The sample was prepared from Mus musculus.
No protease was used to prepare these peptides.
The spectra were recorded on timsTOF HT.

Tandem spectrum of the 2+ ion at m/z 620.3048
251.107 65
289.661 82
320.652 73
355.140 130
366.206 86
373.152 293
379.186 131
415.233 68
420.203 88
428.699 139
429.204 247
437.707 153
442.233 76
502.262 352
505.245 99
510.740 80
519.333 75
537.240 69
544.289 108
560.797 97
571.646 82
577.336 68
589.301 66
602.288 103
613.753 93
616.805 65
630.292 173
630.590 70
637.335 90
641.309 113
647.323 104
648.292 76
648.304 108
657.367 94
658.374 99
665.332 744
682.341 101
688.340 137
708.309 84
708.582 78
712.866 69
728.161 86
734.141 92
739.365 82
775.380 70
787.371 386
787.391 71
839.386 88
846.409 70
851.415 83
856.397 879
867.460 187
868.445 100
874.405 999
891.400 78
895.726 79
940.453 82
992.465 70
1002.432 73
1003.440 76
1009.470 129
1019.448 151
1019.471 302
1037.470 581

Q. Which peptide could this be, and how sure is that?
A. (ac)-GSWKTGQSYLA (prob. 0.99)

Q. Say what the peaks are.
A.
355.140: b3-H2O
366.206: y3
373.152: b3
415.233: int(KTGQ)
428.699: b8-H2O²⁺
437.707: b8²⁺
602.288: b5
641.309: b6-H2O
739.365: y7
787.371: b7
846.409: a8
856.397: b8-H2O
867.460: y8
874.405: b8
1009.470: a9
1019.448: b9-H2O
1037.470: b9

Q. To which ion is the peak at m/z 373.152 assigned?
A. The ion observed at m/z 373.152 is b3. It represents the first 3 residues (GSW), charge 1+.